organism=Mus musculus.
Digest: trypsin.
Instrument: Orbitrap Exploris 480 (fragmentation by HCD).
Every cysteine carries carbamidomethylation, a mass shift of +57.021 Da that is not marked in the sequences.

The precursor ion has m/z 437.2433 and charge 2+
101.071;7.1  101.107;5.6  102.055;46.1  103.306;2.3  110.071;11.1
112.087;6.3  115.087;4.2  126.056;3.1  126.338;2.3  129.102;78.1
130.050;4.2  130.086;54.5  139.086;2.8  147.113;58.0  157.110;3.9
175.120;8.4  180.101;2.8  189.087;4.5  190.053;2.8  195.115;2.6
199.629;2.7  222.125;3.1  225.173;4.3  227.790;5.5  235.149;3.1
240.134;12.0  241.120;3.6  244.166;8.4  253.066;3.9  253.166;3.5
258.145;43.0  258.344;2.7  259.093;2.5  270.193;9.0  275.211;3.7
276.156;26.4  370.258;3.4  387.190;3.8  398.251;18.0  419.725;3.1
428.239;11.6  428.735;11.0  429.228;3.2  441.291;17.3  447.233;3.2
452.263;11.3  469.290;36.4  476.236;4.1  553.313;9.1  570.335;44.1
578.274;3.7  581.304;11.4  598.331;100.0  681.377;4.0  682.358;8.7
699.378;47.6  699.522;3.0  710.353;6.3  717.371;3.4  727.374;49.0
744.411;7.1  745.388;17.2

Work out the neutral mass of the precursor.
With 1.00728 as the proton mass, (m/z − 1.00728) × 2 = 872.472 Da.

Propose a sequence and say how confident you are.
- RLQAEEK (confidence 99%)

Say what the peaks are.
immonium Q 101.071; immonium K 101.107; immonium E 102.055; immonium R-NH3 112.087; y1-H2O 129.102; y1-NH3 130.086; y1 147.113; b4²⁺ 235.149; b2-NH3 253.166; y2-H2O 258.145; int. EE 259.093; b2 270.193; y2 276.156; a3 370.258; y3-H2O 387.190; b3 398.251; precursor-H2O²⁺ 428.239; precursor-NH3²⁺ 428.735; a4 441.291; b4-NH3 452.263; b4 469.290; y4 476.236; a5 570.335; b5-NH3 581.304; b5 598.331; a6 699.378; b6-NH3 710.353; b6 727.374

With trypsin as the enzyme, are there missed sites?
Missed cleavages: 1; C-terminal to R1.

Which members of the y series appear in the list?
y1, y2 and y4.